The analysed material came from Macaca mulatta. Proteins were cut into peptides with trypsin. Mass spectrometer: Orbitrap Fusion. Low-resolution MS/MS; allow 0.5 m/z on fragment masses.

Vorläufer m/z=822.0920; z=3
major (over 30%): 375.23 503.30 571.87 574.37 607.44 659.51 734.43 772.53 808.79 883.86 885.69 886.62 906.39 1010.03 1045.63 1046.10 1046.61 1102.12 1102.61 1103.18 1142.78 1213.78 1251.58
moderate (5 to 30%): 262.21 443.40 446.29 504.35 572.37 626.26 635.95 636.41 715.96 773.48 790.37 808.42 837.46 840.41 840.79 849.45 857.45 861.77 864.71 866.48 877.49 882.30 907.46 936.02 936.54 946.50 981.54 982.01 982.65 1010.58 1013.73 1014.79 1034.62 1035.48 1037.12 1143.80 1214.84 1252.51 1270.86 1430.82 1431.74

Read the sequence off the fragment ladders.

For precursor m/z 822.0920 and charge 3+: neutral mass 2463.254 Da.

From a start of water plus a proton (19.018), the y ions read from the C-terminal end:
y2 262.21: +243.19 = a gap consistent with D + Q, or E + N, or G + W, or R + S
y3 375.23: +113.02 = L/I
y4 446.29: +71.06 = A
y5 503.30: +57.01 = G
y6 574.37: +71.07 = A
y7 734.43: +160.06 = C(+57.02)
y8 849.45: +115.02 = D
y9 906.39: +56.94 = G
y10 1034.62: +128.23 = Q
y12 1251.58: +216.96 = a gap consistent with C(+57.02) + G
Between the last y ion and the whole peptide (MH+): 1212.68 = a gap, left open

Take a proton (1.007) as the start and read the b series from the N-terminus:
b 659.51: +658.50 = a gap, left open
b 772.53: +113.02 = L/I
b 885.69: +113.16 = L/I
b 1013.73: +128.04 = Q
b 1142.78: +129.05 = E
b 1213.78: +71.00 = A
b 1270.86: +57.08 = G
b 1430.82: +159.96 = C(+57.02)

Combined: [658.50]LLQEAGC(cam)QGDC(cam)AGAL[243.19]. These steps give only the mass of each gap. Each L may be isoleucine.

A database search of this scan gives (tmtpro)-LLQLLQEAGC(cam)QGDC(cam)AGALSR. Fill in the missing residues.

(tmtpro)-LLQ accounts for the 658.50 gap (calc. 658.434).
SR accounts for the 243.19 gap (calc. 243.133).
The whole peptide comes to 2463.253 Da, against 2463.254 measured.

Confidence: secure
Peak identities: {"262.21": "y2", "375.23": "y3", "446.29": "y4", "503.30": "y5", "504.35": "y5 M+1", "574.37": "y6", "626.26": "y12++", "635.95": "b9++", "659.51": "b3", "715.96": "b10++", "734.43": "y7", "772.53": "b4", "773.48": "b4 M+1", "790.37": "y15++", "808.79": "b12++", "849.45": "y8", "885.69": "b5", "886.62": "b5 M+1", "906.39": "y9", "907.46": "y9 M+1", "981.54": "b15++", "1010.03": "b16++", "1013.73": "b6", "1014.79": "b6 M+1", "1034.62": "y10", "1035.48": "y10 M+1", "1045.63": "b17++", "1102.12": "b18++", "1142.78": "b7", "1143.80": "b7 M+1", "1213.78": "b8", "1214.84": "b8 M+1", "1251.58": "y12", "1252.51": "y12 M+1", "1270.86": "b9", "1430.82": "b10", "1431.74": "b10 M+1"}